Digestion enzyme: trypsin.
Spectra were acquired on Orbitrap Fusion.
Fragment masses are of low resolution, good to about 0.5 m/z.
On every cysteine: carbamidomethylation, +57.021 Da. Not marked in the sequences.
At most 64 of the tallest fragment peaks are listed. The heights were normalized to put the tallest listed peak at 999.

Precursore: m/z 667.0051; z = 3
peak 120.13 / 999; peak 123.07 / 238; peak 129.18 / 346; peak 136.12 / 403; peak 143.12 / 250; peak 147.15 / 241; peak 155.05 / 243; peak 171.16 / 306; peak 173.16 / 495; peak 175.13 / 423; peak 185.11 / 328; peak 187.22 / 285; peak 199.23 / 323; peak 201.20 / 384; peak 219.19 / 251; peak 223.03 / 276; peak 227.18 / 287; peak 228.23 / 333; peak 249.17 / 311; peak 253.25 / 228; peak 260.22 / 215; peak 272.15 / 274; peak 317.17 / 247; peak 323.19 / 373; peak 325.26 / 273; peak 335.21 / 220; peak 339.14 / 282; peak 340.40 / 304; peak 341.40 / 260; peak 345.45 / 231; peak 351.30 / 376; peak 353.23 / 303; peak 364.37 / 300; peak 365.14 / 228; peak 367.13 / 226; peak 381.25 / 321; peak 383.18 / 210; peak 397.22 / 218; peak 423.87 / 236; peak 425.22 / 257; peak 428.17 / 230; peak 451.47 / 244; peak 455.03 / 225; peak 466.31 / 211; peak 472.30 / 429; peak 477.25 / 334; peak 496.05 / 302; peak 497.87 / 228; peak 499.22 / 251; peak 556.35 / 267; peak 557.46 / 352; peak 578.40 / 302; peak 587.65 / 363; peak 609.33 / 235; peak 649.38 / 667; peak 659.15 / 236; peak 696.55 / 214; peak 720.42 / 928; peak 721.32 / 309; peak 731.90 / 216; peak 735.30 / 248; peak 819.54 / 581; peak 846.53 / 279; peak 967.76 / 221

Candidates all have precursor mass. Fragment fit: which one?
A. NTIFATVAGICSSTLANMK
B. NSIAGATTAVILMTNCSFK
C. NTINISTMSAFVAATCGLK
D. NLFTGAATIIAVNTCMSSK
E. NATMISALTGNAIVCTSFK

The peptide is NTINISTMSAFVAATCGLK (C). For the b and y ions, the match counts are 3 for A, 3 for B, 10 for C, 3 for D and 4 for E.

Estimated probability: 0.98
Annotated peaks: imm F 120.13; y7 720.42; y6 649.38; y8 819.54; y1-H2O 129.18; y4 477.25; y7 M+1 721.32; y5 578.40; y6^2 325.26; b5 556.35; b4-H2O 425.22; y3 317.17; y1 147.15; y2 260.22